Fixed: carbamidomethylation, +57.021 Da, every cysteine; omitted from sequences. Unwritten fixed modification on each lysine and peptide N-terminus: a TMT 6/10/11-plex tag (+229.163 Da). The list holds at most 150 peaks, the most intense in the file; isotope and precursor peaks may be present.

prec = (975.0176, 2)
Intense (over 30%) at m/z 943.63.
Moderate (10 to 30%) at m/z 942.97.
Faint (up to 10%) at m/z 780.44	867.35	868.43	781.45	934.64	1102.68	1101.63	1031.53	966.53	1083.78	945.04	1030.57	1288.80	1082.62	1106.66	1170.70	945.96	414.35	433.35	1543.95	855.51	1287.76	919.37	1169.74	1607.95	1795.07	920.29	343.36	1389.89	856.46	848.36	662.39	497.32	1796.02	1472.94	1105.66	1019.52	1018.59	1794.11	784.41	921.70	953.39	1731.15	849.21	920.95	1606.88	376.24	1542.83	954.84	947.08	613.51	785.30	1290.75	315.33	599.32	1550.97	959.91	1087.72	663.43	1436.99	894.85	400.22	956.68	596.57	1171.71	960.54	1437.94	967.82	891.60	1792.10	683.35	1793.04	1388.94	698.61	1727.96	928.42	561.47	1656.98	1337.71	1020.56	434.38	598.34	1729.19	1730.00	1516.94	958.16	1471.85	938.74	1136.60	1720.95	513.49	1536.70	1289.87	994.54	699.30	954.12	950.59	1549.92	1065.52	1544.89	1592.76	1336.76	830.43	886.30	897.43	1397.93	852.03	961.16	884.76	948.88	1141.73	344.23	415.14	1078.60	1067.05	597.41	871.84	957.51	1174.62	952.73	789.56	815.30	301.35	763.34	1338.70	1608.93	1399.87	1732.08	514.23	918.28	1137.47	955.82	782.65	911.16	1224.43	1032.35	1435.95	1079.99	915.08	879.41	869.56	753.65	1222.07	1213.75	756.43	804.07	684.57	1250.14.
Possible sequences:
1) IAM(ox)TWAYSPSYGK | probable
Modified residues: oxidation on M3
Chemical formula: C85[13C]8H139N17[15N]2O24S
Calculated monoisotopic mass: 1948.0170 Da
Precursor error: +1.9 ppm
Bonds covered: 4 of 12
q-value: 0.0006
Source protein: ornithine carbamoyltransferase (PAPYR_676, M4QW99)
Residues: 206-218
Neutral mass: 1948.021 Da
Stretches of unproven order: I1-W5, P9-K13
Identified fragments: y5 = 780.44, y5 M+1 = 781.45, y8 = 1101.63, y8-H2O = 1083.78, y7 = 1030.57, b7 = 1082.62

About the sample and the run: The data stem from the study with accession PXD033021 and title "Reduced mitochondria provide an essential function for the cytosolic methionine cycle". Species sampled: Paratrimastix pyriformis. The sample: material: cells; tmt channels: differential centrifugation subcellular fractions (LOPIT). Digestion: trypsin. The mass spectrometer used was Orbitrap Fusion, with CID as the fragmentation method. Low-resolution MS/MS; allow 0.5 m/z on fragment masses.